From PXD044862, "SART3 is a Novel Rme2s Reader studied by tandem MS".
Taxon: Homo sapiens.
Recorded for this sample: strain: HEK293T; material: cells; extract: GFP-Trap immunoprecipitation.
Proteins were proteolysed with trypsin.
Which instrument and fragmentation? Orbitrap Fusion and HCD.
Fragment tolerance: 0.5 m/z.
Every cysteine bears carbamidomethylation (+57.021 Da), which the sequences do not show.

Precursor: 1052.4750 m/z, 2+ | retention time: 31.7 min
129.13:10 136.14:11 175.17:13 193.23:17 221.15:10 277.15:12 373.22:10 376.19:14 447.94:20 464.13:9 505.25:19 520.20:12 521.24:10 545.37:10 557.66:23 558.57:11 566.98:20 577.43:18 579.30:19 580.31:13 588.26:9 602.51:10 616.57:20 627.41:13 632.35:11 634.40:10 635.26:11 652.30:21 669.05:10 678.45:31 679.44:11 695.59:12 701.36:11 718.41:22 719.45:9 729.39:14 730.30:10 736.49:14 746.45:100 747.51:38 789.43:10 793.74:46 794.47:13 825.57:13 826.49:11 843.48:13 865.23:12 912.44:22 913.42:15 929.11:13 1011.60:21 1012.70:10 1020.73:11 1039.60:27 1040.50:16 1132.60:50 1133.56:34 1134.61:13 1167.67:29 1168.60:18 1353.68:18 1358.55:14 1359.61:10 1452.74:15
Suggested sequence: RPQYSNPPVQGEVM(+15.99)EGADN - 0.99
PTMs: oxidation on M14; Bond coverage: 11 of 18; From protein: Y-box-binding protein 1 (YBX1, P67809); Taxon: Homo sapiens; Measured neutral mass: 2102.935 Da; Termini: one end was not made by the enzyme
Identified fragments: y4 at 376.19 | y5 at 505.25 | y6 at 652.30 | y13 at 1358.55 | b4 at 545.37 | b5 at 632.35 | b6 at 746.45 | b7 at 843.48 | b9 at 1039.60 | b10 at 1167.67 | b12 at 1353.68 | b13 at 1452.74 | b17++ at 929.11 | y6-NH3 at 635.26 | b6-NH3 at 729.39 | a1 at 129.13 | a6 at 718.41 | a8 at 912.44 | a9 at 1011.60 | imm Y at 136.14 | b6 isotope at 747.51 | b9 isotope at 1040.50 | b10 isotope at 1168.60 | y13 isotope at 1359.61